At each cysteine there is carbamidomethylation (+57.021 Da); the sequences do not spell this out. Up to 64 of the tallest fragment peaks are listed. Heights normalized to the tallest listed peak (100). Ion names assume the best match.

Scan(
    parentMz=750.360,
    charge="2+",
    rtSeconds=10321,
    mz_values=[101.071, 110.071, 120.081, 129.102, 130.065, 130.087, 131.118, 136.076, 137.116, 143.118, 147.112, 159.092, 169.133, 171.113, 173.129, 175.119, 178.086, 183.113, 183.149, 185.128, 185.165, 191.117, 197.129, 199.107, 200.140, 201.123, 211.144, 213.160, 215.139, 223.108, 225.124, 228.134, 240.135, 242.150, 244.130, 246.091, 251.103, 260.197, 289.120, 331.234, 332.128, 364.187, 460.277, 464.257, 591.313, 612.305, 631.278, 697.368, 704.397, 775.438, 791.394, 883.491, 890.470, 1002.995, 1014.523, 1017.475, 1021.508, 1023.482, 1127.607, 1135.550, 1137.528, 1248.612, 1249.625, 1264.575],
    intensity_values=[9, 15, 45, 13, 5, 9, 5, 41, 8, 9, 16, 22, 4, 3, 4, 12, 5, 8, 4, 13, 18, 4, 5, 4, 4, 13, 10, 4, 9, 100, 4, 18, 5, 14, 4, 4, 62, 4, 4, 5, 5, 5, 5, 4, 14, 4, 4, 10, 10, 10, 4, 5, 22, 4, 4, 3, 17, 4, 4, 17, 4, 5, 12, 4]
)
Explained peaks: 223.108 = a2; 251.103 = b2; 136.076 = immonium Y; 890.470 = y8; 1021.508 = y9; 147.112 = y1; 591.313 = y5; 185.128 = internal AI; 129.102 = y1-H2O; 1249.625 = y11; 775.438 = y7; 704.397 = y6; 130.087 = y1-NH3; 460.277 = y4; 332.128 = internal MEA; 364.187 = b3; 331.234 = y3; 260.197 = y2
Shortlist:
1. SYLN(deam)MDAIMEAIK (moderate)
2. SYLNMDAIMEAIK isolated at M+1 (very weak)
The 1 Da shift has two readings: isotope or deamidation.
Species: Homo sapiens; Measured neutral mass: 1498.705 Da

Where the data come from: Source organism: Homo sapiens. The sample: material: prostate tissue, FFPE radical prostatectomy; method: Super-SILAC spike-in standard, Q Exactive; extract: whole cell protein extract, FASP digest, SAX fractionation. Protease: trypsin. Fragment ions were generated by HCD.